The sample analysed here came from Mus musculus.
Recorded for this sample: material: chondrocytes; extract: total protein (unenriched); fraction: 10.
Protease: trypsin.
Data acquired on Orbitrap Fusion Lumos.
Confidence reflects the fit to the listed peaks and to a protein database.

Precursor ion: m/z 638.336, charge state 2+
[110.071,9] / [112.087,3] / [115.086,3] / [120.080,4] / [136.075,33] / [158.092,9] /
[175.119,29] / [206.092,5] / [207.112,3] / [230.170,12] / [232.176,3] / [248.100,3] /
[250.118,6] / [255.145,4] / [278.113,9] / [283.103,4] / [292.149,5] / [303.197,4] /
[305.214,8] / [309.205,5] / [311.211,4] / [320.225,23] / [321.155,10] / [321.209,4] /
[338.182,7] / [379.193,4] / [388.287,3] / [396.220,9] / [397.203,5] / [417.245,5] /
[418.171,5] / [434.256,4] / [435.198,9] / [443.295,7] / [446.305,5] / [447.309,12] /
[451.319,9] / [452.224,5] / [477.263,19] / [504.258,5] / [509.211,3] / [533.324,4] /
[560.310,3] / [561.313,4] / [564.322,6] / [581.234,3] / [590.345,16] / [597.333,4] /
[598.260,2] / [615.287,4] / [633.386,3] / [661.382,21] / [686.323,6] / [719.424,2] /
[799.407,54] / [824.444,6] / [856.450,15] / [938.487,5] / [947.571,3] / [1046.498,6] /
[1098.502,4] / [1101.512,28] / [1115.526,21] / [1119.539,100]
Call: [TMTpro]-GDLAYNYR
Match probability: 99%
Molecular formula: C51[13C]7H87N13[15N]2O17
Calculated monoisotopic mass: 1274.6580 Da
Cleavages seen: 6 of 7
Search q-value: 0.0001
From protein: Protein disulfide-isomerase TMX3 (Tmx3, Q8BXZ1)
Position in protein: 110-117
Protein's organism: Mus musculus
Neutral mass: 1274.657 Da
Residues the ladder does not order: G1-D2
Annotation:
112.087 imm R-NH3
136.075 imm Y
158.092 y(1)-NH3+
175.119 y(1)+
305.214 cleaved tag
321.155 y(2)-NH3+
338.182 y(2)+
435.198 y(3)-NH3+
452.224 y(3)+
477.263 b(2)+
590.345 b(3)+
598.260 y(4)-NH3+
615.287 y(4)+
633.386 a(4)+
661.382 b(4)+
686.323 y(5)+
799.407 y(6)+
824.444 b(5)+
938.487 b(6)+